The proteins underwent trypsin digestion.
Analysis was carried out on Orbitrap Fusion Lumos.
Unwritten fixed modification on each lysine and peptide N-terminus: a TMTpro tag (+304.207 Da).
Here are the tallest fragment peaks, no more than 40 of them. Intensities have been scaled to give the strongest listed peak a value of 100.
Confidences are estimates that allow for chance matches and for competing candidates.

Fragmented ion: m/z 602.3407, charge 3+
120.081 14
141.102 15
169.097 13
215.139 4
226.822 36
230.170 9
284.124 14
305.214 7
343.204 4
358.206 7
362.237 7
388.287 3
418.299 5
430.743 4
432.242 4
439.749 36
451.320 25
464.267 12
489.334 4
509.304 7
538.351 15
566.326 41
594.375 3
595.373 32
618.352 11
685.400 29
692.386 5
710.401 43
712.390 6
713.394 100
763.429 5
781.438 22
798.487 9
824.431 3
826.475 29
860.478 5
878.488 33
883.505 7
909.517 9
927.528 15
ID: GFGFITPADGSK
Confidence in the match: secure, 99%
Could also be: none close
Modified residues: only the fixed ones
Precursor mass error: -0.8 ppm
Cleavages seen: 11 of 11
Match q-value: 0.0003
Stretches of unproven order: none
Fragment matches:
120.081  imm F
141.102  int PA-CO
169.097  int PA
215.139  int IT
284.124  int PAD
305.214  whole tag
362.237  b1
430.743  y6-H2O(2+)
439.749  y6(2+)
451.320  y1
509.304  b2
538.351  y2
566.326  b3
595.373  y3
685.400  a4
692.386  y4-H2O
710.401  y4
713.394  b4
763.429  y5-H2O
781.438  y5
798.487  a5
826.475  b5
860.478  y6-H2O
878.488  y6
909.517  b6-H2O
927.528  b6